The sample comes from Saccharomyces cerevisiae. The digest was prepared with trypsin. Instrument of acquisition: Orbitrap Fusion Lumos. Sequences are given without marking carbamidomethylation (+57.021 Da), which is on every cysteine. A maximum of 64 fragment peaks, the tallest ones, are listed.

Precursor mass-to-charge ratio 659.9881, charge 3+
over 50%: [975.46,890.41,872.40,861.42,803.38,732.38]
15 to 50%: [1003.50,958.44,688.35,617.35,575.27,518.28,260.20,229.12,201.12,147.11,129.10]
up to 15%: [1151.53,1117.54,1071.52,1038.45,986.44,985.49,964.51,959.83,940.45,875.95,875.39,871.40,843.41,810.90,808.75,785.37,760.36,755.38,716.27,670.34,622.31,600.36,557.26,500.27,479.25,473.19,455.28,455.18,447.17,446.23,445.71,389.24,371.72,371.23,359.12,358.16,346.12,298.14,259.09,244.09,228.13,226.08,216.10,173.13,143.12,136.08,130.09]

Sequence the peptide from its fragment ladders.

The precursor has m/z 659.9881 and charge 3+, which gives a neutral mass of 1976.942 Da.

y-ion series, C-terminus onward, starting at 19.018 (water plus a proton):
y1 147.11: +128.09 = K
y2 260.20: +113.09 = L/I
y3 389.24: +129.04 = E
y4 518.28: +129.04 = E
y5 617.35: +99.07 = V
y6 732.38: +115.03 = D
y7 861.42: +129.04 = E
y8 975.46: +114.04 = N
Remainder from the last y ion to MH+: 1002.49 = an unread stretch

We read the b series from the N-terminus, starting from a proton (1.007):
b? 446.23: +445.22 = an unread stretch
b? 575.27: +129.04 = E
b? 688.35: +113.08 = L/I
b? 803.38: +115.03 = D
b? 890.41: +87.03 = S
b? 1003.50: +113.09 = L/I
b? 1117.54: +114.04 = N

So far the sequence reads [gap 445.22]ELDSLNEDVEELK, with masses in place of the unread parts. Leu and Ile weigh the same, so both are written L.

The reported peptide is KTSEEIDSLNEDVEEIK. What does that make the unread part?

445.22: KTSE, 445.217 by calculation
The whole peptide comes to 1976.943 Da, against 1976.942 measured.

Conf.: firm, 99%
What each peak is:
- y8, 975.46
- b8, 890.41
- y6, 732.38
- b8-H2O, 872.40
- y7, 861.42
- b7, 803.38
- b5, 575.27
- b6, 688.35
- y5, 617.35
- y4, 518.28
- y8-NH3, 958.44
- b9, 1003.50
- ID internal, 229.12
- y2, 260.20
- SL internal, 201.12
- y1, 147.11
- y1-H2O, 129.10
- y3-H2O, 371.23
- y3, 389.24
- b9-H2O, 985.49
- EDVE internal, 473.19
- EE internal, 259.09
- NE internal, 244.09
- y4-H2O, 500.27
- SL-CO internal, 173.13
- y7-H2O, 843.41
- b7-H2O, 785.37
- b5-H2O, 557.26
- y1-NH3, 130.09
- b6-H2O, 670.34
- EID internal, 358.16
- NED internal, 359.12
- NE-H2O internal, 226.08
- b4, 446.23
- LN internal, 228.13
- TSEE internal, 447.17
- b10, 1117.54
- b8++, 445.71
- y9-NH3, 1071.52
- NE-CO internal, 216.10
- SEE internal, 346.12